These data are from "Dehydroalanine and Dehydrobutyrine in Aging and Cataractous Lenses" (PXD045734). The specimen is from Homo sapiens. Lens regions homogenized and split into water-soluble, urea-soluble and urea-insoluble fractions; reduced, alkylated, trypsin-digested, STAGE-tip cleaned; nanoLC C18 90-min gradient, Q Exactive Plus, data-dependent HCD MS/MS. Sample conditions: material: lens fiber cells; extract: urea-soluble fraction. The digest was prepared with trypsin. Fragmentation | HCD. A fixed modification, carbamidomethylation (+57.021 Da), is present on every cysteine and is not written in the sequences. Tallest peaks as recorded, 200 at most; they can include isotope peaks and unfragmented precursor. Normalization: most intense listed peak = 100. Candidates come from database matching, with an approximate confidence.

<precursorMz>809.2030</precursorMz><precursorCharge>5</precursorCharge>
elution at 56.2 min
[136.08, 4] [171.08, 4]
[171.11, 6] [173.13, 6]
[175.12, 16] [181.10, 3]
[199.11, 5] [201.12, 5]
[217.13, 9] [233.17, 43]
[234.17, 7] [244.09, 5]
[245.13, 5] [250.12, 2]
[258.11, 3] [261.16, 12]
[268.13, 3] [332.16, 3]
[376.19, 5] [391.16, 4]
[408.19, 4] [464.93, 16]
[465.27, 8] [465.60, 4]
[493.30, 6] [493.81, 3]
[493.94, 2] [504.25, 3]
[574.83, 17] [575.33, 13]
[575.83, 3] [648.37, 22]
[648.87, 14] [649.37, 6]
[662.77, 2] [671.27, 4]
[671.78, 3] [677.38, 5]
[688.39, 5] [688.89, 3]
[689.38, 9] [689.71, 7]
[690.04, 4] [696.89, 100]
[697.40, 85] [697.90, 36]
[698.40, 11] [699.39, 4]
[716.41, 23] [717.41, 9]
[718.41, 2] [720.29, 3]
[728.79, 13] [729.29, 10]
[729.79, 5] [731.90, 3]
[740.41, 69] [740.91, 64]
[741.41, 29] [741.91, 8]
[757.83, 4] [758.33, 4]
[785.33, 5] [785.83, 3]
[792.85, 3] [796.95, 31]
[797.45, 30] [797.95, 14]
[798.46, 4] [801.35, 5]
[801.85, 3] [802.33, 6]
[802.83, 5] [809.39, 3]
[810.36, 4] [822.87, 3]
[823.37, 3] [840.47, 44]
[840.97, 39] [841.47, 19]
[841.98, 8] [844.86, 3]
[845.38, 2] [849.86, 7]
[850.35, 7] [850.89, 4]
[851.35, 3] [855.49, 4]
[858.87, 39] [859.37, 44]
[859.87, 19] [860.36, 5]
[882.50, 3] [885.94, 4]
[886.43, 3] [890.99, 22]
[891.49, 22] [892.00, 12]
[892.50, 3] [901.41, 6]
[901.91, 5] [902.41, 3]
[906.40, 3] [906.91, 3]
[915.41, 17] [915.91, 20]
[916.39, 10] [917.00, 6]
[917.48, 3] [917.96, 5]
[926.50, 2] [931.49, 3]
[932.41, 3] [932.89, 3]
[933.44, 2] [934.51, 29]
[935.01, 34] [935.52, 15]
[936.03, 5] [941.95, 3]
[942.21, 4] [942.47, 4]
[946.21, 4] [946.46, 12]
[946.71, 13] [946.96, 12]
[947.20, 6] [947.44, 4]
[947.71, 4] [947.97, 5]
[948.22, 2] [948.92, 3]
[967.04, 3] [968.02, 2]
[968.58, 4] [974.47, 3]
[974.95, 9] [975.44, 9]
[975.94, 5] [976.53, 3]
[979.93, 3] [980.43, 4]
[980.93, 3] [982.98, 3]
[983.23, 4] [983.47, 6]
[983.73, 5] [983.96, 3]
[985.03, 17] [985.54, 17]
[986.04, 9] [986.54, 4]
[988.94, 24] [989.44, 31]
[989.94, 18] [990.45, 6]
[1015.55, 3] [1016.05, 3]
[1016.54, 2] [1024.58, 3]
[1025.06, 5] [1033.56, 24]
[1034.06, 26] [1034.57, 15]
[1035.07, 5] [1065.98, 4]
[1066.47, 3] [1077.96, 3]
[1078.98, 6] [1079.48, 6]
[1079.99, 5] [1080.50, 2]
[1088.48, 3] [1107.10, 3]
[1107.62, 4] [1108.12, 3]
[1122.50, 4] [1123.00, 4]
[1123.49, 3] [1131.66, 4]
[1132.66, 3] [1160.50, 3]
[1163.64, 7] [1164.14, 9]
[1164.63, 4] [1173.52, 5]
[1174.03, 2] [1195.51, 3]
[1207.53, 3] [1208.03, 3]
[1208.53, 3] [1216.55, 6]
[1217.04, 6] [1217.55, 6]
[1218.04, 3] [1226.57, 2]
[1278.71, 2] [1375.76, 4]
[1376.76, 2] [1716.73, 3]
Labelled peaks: 175.12 -> y1 | 716.41 -> y6 | 493.30 -> y8++ | 574.83 -> y9++ | 648.37 -> y10++ | 696.89 -> y11++ | 464.93 -> y11+++ | 740.41 -> y12++ | 493.94 -> y12+++ | 796.95 -> y13++ | 840.47 -> y14++ | 890.99 -> y15++ | 934.51 -> y16++ | 985.03 -> y17++ | 1033.56 -> y18++ | 689.38 -> y18+++ | 1107.10 -> y19++ | 1163.64 -> y20++ | 261.16 -> b2 | 376.19 -> b3 | 504.25 -> b4 | 757.83 -> b12++ | 801.35 -> b13++ | 1716.73 -> b14 | 858.87 -> b14++ | 915.41 -> b15++ | 988.94 -> b16++ | 699.39 -> y6-NH3 | 855.49 -> y7-NH3 | 968.58 -> y8-NH3 | 1278.71 -> y10-NH3 | 1375.76 -> y11-NH3 | 688.39 -> y11-NH3++ | 731.90 -> y12-NH3++ | 1025.06 -> y18-NH3++ | 792.85 -> b13-NH3++ | 849.86 -> b14-H2O++ | 906.40 -> b15-H2O++ | 979.93 -> b16-H2O++ | 980.43 -> b16-NH3++ | 1078.98 -> b18-H2O++ | 1122.50 -> b19-H2O++ | 1173.52 -> b20-NH3++ | 1216.55 -> b21-H2O++ | 1217.04 -> b21-NH3++ | 233.17 -> a2 | 171.11 -> int. PT-CO | 173.13 -> int. SL-CO | 181.10 -> int. PT-H2O | 199.11 -> int. PT | 201.12 -> int. SL | 217.13 -> int. FP-CO | 244.09 -> int. DQ | 245.13 -> int. FP | 332.16 -> int. SPF | 391.16 -> int. FDQ | 408.19 -> int. PFY | 677.38 -> int. PFYLR | 136.08 -> Imm-Y | 234.17 -> a2 M+1 | 465.27 -> y11+++ M+1 | 465.60 -> y11+++ M+2 | 493.81 -> y8++ M+1 | 575.33 -> y9++ M+1 | 575.83 -> y9++ M+2 | 648.87 -> y10++ M+1 | 649.37 -> y10++ M+2 | 688.89 -> y11-NH3++ M+1 | 689.71 -> y18+++ M+1 | 690.04 -> y18+++ M+2 | 697.40 -> y11++ M+1 | 697.90 -> y11++ M+2 | 698.40 -> y11++ M+3 | 717.41 -> y6 M+1 | 718.41 -> y6 M+2 | 740.91 -> y12++ M+1 | 741.41 -> y12++ M+2 | 741.91 -> y12++ M+3 | 758.33 -> b12++ M+1 | 797.45 -> y13++ M+1 | 797.95 -> y13++ M+2 | 798.46 -> y13++ M+3 | 801.85 -> b13++ M+1 | 840.97 -> y14++ M+1 | 841.47 -> y14++ M+2 | 841.98 -> y14++ M+3 | 859.37 -> b14++ M+1 | 859.87 -> b14++ M+2 | 860.36 -> b14++ M+3 | 891.49 -> y15++ M+1 | 892.00 -> y15++ M+2 | 892.50 -> y15++ M+3 | 915.91 -> b15++ M+1 | 935.01 -> y16++ M+1 | 935.52 -> y16++ M+2 | 980.93 -> b16-NH3++ M+1 | 985.54 -> y17++ M+1 | 986.04 -> y17++ M+2 | 986.54 -> y17++ M+3 | 989.44 -> b16++ M+1 | 989.94 -> b16++ M+2 | 990.45 -> b16++ M+3 | 1034.06 -> y18++ M+1 | 1034.57 -> y18++ M+2 | 1035.07 -> y18++ M+3 | 1079.48 -> b18-H2O++ M+1 | 1079.99 -> b18-H2O++ M+2 | 1123.00 -> b19-H2O++ M+1 | 1164.14 -> y20++ M+1 | 1174.03 -> b20-NH3++ M+1 | 1217.55 -> b21-NH3++ M+1 | 1376.76 -> y11-NH3 M+1
Interpretation: LFDQFFGEHLLESDLFPTSTSLSPFYLRPPSFLR + a potassium ion in place of a proton (+37.956 Da) (site open), high, 90%
Source protein: Alpha-crystallin B chain (CRYAB, P02511)
Residues: 23-56
Taxon: Homo sapiens
Observed mass: 4040.979 Da